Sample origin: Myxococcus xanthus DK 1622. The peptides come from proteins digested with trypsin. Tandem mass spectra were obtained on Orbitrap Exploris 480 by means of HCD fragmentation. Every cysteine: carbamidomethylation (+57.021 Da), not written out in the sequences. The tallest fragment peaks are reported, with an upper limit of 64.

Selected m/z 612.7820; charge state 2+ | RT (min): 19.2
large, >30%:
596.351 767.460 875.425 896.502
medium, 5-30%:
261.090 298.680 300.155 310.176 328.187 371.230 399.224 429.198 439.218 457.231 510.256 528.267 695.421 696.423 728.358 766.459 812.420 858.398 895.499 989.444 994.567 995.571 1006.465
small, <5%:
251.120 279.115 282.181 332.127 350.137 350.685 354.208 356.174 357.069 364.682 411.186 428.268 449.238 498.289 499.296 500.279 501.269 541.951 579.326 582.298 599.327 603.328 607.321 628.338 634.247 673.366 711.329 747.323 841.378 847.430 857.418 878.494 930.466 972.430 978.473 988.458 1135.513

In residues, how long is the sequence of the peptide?
It has 10 residues.

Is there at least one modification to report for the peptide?
No modification to report.

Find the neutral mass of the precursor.
1223.549 Da [(m/z − 1.00728) × 2].

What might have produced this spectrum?
1. KLENNEFMEA	almost certain, 99%

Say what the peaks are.
y3-H2O+ at 332.127 | y3+ at 350.137 | b6++ at 364.682 | b3+ at 371.230 | b6-NH3+ at 711.329 | b6+ at 728.358 | a7+ at 847.430 | b7-H2O+ at 857.418 | b7-NH3+ at 858.398 | b7+ at 875.425 | a8+ at 978.473 | b8-H2O+ at 988.458 | b8-NH3+ at 989.444 | b8+ at 1006.465 | b9+ at 1135.513

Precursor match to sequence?
A theoretical m/z of 612.7819 puts the error at +0.2 ppm.

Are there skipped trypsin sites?
Count: 1. Location: after K1.

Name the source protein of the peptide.
PrkA protein (prkA, Q1D060), residues 350 to 359.

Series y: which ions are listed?
y3.